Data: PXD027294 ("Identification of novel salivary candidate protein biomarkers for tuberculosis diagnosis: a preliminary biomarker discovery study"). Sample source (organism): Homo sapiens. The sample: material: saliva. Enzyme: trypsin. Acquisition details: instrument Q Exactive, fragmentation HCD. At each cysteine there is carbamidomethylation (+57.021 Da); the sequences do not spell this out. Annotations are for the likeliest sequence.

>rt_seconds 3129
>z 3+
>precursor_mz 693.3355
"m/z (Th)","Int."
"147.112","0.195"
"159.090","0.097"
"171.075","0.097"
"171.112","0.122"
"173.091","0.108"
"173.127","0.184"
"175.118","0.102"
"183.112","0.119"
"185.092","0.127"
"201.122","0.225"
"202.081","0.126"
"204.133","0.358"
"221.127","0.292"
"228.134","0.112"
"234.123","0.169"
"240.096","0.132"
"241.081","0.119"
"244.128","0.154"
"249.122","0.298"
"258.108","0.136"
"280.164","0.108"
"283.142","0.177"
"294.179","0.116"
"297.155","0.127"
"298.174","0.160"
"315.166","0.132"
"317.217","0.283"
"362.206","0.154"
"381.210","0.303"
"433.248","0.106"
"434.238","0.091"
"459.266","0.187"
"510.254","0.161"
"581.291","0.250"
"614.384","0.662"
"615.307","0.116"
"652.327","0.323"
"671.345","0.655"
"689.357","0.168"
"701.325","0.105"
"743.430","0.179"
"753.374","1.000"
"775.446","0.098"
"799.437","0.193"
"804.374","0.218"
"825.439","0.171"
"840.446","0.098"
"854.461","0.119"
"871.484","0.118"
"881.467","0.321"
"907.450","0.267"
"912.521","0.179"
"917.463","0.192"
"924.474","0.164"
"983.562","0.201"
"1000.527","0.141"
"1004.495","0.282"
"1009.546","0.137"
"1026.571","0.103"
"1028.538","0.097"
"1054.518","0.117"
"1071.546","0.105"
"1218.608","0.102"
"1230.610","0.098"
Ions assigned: 147.112 is y1, 204.133 is y2, 244.128 is b3, 317.217 is y3, 614.384 is y6, 701.325 is b8-H2O, 743.430 is y7, 854.461 is y8-NH3, 871.484 is y8, 1000.527 is y9, 1230.610 is y11
Possible identities:
#1 AATSSMGLETEEQEPSIIGK (confidence 90%)
Molecular formula: C86H144N22O35S
Monoisotopic mass: 2076.9885 Da
Precursor error: -1.8 ppm
Backbone bonds with an ion: 9 of 19
From protein: Protein-glutamine gamma-glutamyltransferase E (TGM3, Q08188)